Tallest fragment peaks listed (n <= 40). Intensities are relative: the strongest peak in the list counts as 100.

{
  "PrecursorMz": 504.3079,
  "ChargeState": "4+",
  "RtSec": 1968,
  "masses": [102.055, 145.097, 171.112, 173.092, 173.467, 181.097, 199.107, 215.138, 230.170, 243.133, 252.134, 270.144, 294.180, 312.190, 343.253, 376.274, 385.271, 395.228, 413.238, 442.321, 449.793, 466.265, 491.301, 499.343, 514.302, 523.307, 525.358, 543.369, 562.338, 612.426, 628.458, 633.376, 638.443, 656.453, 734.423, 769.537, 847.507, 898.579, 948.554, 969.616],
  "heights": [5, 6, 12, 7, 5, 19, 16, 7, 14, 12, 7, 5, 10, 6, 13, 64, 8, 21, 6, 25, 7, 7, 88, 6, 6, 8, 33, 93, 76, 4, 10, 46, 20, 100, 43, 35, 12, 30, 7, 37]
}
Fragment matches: immonium E 102.055; int. TA-CO 145.097; int. PT-CO 171.112; int. TA 173.092; int. PT-H2O 181.097; int. PT 199.107; int. TI 215.138; tag ion 230.170; int. LE 243.133; int. APT-H2O 252.134; int. APT 270.144; int. PTL-H2O 294.180; int. PTL 312.190; b1 343.253; y1 376.274; int. PTLT 413.238; b2 442.321; y7-NH3++ 466.265; y2 491.301; y8-H2O++ 514.302; y8++ 523.307; b3-H2O 525.358; b3 543.369; y3 562.338; a4 628.458; y4 633.376; b4-H2O 638.443; b4 656.453; y5 734.423; b5 769.537; y6 847.507; b6 898.579; y7 948.554; b7 969.616
Sequences that fit:
  (+229.16)-LVTILEAPTLTAADK(+229.16), 99%
Calculated mass: 2013.2127 Da | Intensity explained: 95% | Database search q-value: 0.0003 | Measured neutral mass: 2013.202 Da | Order not shown by the fragments: none

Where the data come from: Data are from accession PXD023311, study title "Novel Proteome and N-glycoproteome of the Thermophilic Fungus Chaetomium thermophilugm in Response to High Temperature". The sample was sourced from Thermochaetoides thermophila. Sample conditions: strain: CGMCC 3.17990; material: mycelium; medium: CCM medium; time: 3 days growth; temperature: 30, 50 and 55 °C mixed in one TMT set; fraction: 11. The digestion used trypsin. Which instrument and fragmentation? Q Exactive Plus and HCD.